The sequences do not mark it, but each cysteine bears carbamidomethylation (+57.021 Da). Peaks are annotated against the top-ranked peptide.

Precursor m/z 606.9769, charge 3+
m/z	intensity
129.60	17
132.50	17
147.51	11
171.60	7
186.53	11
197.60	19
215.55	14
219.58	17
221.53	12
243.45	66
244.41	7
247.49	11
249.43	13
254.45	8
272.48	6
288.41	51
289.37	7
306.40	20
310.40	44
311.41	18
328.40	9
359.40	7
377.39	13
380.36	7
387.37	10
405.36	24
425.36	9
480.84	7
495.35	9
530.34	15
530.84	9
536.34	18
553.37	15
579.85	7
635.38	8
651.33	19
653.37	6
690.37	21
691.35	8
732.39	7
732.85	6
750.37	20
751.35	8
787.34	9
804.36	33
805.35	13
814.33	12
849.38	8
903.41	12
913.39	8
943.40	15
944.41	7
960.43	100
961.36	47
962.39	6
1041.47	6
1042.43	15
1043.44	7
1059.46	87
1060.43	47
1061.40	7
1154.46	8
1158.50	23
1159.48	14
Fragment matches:
960.43 → y8
1059.46 → y9
1060.43 → y9 13C
961.36 → y8 13C
310.40 → y2
804.36 → y6
1158.50 → y10
690.37 → y5
536.34 → y4-NH3
530.34 → y9²⁺
553.37 → y4
1159.48 → y10 13C
805.35 → y6 13C
903.41 → y7
787.34 → y6-NH3
425.36 → y3
691.35 → y5 13C
579.85 → y10²⁺
480.84 → y8²⁺
732.39 → y13²⁺
1041.47 → y9-H2O
653.37 → y11²⁺
Candidate: GGQIGTFVVGVNHQDYK (almost certain)
Modified residues: none | Elemental formula: C81H123N23O25 | Monoisotopic mass: 1817.9060 Da | Share of listed intensity explained: 49% | Cleavages seen: 11 of 16 | Protein match: Glyceraldehyde-3-phosphate dehydrogenase (Tery_4030, Q10XH6) | Position in protein: 127-143 | Species: Trichodesmium erythraeum | Observed mass: 1817.909 Da | Residues whose order the peaks leave open: G1-I4, G5-T6, Y16-K17

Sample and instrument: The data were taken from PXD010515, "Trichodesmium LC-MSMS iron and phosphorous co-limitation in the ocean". In terms of species, the sample is from Trichodesmium erythraeum IMS101. Sample details: strain: IMS101. Peptides were generated by digestion with trypsin. Acquisition was done on Orbitrap Fusion. Fragments were measured at unit resolution, so match them within 0.5 m/z.